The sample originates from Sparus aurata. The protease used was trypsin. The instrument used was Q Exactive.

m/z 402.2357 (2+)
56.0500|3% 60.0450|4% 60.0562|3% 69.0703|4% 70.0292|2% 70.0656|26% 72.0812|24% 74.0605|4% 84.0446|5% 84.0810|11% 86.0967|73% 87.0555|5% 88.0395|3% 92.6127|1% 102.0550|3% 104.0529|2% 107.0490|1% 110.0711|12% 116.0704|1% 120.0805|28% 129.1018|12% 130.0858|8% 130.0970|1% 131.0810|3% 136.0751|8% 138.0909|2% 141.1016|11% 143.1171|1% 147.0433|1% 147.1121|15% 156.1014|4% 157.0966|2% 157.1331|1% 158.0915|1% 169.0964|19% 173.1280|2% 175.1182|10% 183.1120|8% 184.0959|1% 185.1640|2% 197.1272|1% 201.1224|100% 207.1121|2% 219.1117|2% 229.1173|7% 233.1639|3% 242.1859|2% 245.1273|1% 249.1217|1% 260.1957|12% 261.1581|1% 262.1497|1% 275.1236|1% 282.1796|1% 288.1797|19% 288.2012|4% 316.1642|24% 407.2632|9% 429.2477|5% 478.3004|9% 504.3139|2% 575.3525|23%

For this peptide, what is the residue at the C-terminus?
K, lysine.

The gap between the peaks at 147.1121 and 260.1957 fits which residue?
The observed gap, 113.0836, agrees with the residue mass of leucine or isoleucine (L/I), 113.0841.

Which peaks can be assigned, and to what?
y1 +K 147.1121 | y2 +L 260.1957 | y3 +F 407.2632 | y4 +A 478.3004 | y5 +P 575.3525 | y5^2 288.1797 | b2 +DL 229.1173 | y1-18 129.1018 | y1-17 130.0858 | y2-18 242.1859 | a1 88.0395 | a2 201.1224 | int PA-28 141.1016 | int PA 169.0964 | int AF 219.1117 | int FL-28 233.1639 | int FL 261.1581 | int LPA 282.1796 | int PAF 316.1642 | int LPAF 429.2477 | immonium P 70.0656 | immonium K-17 84.0810 | immonium L/I 86.0967 | immonium F 120.0805

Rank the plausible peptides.
DLPAFLK
Match probability: 98%

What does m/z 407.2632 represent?
Ion: y3. m/z: 407.2632. Corresponds to the last 3 residues (FLK), charge 1+.

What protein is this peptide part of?
Zgc:85932 (zgc:85932, A0A671WES0), residues 227 to 233.

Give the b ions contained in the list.
b2.

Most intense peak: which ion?
The peak at m/z 201.1224 belongs to a2, i.e. the first 2 residues (DL), charge 1+, minus CO.